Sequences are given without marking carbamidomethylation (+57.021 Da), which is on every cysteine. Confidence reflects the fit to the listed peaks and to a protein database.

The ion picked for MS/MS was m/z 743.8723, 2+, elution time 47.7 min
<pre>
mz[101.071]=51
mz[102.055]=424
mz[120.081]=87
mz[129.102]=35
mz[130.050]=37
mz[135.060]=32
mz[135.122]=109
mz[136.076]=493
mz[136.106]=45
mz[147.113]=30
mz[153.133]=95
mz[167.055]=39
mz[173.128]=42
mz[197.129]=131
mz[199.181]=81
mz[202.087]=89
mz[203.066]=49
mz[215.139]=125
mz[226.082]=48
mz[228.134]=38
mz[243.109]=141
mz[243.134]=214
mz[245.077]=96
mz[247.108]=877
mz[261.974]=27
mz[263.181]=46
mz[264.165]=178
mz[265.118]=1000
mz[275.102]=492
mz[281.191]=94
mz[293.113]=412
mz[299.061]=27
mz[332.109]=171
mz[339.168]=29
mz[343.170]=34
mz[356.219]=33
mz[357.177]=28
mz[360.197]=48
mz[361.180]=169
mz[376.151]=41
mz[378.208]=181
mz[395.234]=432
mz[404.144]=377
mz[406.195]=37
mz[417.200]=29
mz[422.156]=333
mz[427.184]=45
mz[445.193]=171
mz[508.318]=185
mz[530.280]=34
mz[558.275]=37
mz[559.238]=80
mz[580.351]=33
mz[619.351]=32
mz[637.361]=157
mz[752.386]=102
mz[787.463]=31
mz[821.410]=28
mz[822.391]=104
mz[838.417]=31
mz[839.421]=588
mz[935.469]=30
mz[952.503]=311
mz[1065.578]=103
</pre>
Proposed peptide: EYELLSDELNQK(+6.02) (99%)
PTMs: a heavy SILAC label on K12; Molecular formula: C58[13C]6H101N15O25; Theoretical neutral mass: 1485.7294 Da; Intensity explained: 77%; From protein: Kinesin-1 heavy chain (Kif5b, Q61768); Residues: 515-526; Order taken from the database: E1-Y2
Peak assignments: Imm-Q (101.07), a1 (102.06), y1-H2O (135.12), Imm-Y (136.08), y1-NH3 (136.11), y1 (153.13), int(SD) (203.07), int(EL-CO) (215.14), int(LN) (228.13), int(NQ) (243.11), int(EL) (243.13), int(DE) (245.08), y2-H2O (263.18), y2-NH3 (264.17), a2 (265.12), b2-H2O (275.10), y2 (281.19), b2 (293.11), int(SDE) (332.11), int(ELN-H2O) (339.17), int(ELL) (356.22), int(ELN) (357.18), y3-NH3 (378.21), y3 (395.23), b3-H2O (404.14), int(YEL) (406.20), b3 (422.16), int(LSDE) (445.19), y4 (508.32), y5-H2O (619.35), y5 (637.36), y6 (752.39), y7-H2O (821.41), y7-NH3 (822.39), y7 (839.42), y8-NH3 (935.47), y8 (952.50), y9 (1065.58)

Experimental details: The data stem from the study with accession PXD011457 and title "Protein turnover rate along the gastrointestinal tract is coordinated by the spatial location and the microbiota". The sample is from Mus musculus. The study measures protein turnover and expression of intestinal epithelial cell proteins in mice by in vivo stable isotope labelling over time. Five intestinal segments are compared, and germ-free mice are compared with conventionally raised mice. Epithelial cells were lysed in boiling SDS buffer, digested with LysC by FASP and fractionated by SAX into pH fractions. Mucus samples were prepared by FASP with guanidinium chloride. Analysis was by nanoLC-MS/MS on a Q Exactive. Sample details: treatment: germ-free. Fragmentation = HCD.